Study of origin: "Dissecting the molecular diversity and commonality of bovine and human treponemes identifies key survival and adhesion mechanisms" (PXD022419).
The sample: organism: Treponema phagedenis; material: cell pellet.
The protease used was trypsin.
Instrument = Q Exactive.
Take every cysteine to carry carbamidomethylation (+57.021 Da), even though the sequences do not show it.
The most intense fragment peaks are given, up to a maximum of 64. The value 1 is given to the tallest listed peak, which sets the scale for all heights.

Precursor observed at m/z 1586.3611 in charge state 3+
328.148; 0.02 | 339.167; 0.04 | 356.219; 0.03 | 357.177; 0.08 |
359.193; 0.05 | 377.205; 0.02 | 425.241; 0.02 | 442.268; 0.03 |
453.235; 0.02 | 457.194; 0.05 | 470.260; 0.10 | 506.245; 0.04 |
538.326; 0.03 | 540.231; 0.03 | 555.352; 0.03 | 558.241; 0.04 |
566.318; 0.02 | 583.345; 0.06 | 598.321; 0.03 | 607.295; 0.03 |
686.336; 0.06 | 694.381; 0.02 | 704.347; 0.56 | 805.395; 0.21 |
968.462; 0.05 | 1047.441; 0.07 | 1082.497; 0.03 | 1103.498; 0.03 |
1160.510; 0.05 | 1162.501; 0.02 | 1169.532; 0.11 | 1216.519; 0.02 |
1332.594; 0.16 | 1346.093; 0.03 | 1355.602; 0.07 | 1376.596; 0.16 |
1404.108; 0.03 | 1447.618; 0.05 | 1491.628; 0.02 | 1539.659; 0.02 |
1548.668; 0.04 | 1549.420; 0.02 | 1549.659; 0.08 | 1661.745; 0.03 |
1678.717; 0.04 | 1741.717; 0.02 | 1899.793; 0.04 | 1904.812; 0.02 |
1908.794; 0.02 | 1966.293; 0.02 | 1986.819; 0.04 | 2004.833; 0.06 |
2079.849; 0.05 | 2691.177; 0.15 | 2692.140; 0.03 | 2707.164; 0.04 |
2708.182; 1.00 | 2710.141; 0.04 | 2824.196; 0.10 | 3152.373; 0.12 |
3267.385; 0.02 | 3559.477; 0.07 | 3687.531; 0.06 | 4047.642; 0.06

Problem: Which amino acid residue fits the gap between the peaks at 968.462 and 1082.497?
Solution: The observed gap, 114.035, agrees with the residue mass of asparagine (N), 114.043.

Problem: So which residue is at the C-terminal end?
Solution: The residue is lysine (K).

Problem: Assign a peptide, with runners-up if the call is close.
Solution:
* IIENLQDDEEGFSDSEIDPYQDREEEITDYSNYTPTEETK	99%

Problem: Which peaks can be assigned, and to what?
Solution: 2708.18 [y22] | 704.35 [y6] | 805.40 [y7] | 1332.59 [y11] | 2691.18 [b23-H2O] | 3152.37 [y26] | 1169.53 [y10] | 470.26 [b4] | 357.18 [internal IEN] | 1549.66 [y13 iso1] | 583.35 [b5] | 3687.53 [y31] | 686.34 [y6-H2O] | 457.19 [internal PTEE] | 968.46 [y8] | 1160.51 [y19++] | 1447.62 [y12] | 359.19 [y3-H2O] | 1548.67 [y13] | 506.25 [y4] | 1899.79 [y32-H2O++] | 339.17 [internal IEN-H2O] | 558.24 [internal PTEET] | 356.22 [b3] | 1082.50 [y9] | 2692.14 [b23-NH3] | 1346.09 [b23-H2O++] | 607.30 [y5] | 555.35 [a5] | 1661.75 [y14] | 442.27 [a4] | 694.38 [b6-NH3] | 1908.79 [y32++] | 453.24 [b4-NH3] | 1966.29 [y33++] | 328.15 [internal PTE] | 3267.39 [y27] | 1539.66 [b26-H2O++] | 566.32 [b5-NH3] | 377.21 [y3]

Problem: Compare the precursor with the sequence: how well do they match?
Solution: The calculated m/z comes out at 1586.3563, for an error of +3.0 ppm.

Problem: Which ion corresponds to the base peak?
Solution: m/z 2708.182 is labelled y22, which refers to the last 22 residues (PYQDREEEITDYSNYTPTEETK), charge 1+.

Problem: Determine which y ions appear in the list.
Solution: y3, y4, y5, y6, y7, y8, y9, y10, y11, y12, y13, y14, y19, y22, y26, y27, y31, y32 and y33.

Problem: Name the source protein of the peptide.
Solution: Small ribosomal subunit protein uS2 (rpsB, A0A0B7GX46, Treponema phagedenis), residues 232 to 271.